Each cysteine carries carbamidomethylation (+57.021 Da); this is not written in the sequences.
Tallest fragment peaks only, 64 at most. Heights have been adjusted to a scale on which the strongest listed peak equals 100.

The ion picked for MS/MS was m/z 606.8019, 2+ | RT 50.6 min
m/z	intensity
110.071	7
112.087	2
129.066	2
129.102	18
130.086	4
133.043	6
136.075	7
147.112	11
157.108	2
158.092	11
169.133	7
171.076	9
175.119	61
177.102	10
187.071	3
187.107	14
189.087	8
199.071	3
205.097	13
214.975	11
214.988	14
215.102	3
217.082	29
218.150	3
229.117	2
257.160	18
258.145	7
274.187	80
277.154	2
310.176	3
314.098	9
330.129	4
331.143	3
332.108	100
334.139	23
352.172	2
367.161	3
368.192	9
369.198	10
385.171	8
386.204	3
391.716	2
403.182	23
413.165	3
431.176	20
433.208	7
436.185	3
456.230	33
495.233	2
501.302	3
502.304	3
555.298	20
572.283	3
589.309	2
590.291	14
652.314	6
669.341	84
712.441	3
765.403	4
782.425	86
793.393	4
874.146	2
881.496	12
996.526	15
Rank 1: TDDVINVSGHR
Probability: 0.99
Mods: none
Elemental formula: C49H81N17O19
Monoisotopic mass: 1211.5895 Da
Precursor mass error: -0.2 ppm
Peaks accounted for:
110.071	7	imm H
112.087	2	imm R-NH3
129.066	2	none
129.102	18	none
130.086	4	none
133.043	6	none
136.075	7	none
147.112	11	none
157.108	2	y1-H2O
158.092	11	y1-NH3
169.133	7	none
171.076	9	none
175.119	61	y1
177.102	10	none
187.071	3	none
187.107	14	VS internal
189.087	8	a2
199.071	3	b2-H2O
205.097	13	none
214.975	11	none
214.988	14	none
215.102	3	DV internal
217.082	29	b2
218.150	3	none
229.117	2	none
257.160	18	none
258.145	7	none
274.187	80	none
277.154	2	none
310.176	3	none
314.098	9	b3-H2O
330.129	4	DDV internal
331.143	3	none
332.108	100	b3
334.139	23	none
352.172	2	y3-NH3
367.161	3	none
368.192	9	none
369.198	10	y3
385.171	8	none
386.204	3	none
391.716	2	y7++
403.182	23	a4
413.165	3	b4-H2O
431.176	20	b4
433.208	7	none
436.185	3	none
456.230	33	y4
495.233	2	none
501.302	3	none
502.304	3	none
555.298	20	y5
572.283	3	none
589.309	2	none
590.291	14	none
652.314	6	y6-NH3
669.341	84	y6
712.441	3	none
765.403	4	y7-NH3
782.425	86	y7
793.393	4	none
874.146	2	none
881.496	12	y8
996.526	15	y9

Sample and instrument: Recorded for this sample: organism: microbial mat metagenome (Epsilon- and Gammaproteobacteria); material: filamentous microbial biofilm; setting: shallow-water marine gas vent, about 3 m depth; extract: total protein, Laemmli buffer and urea, in-gel trypsin digest; method: label-free nanoLC-MS/MS, C18, Q Exactive HF, data-dependent acquisition. Proteolysis: trypsin.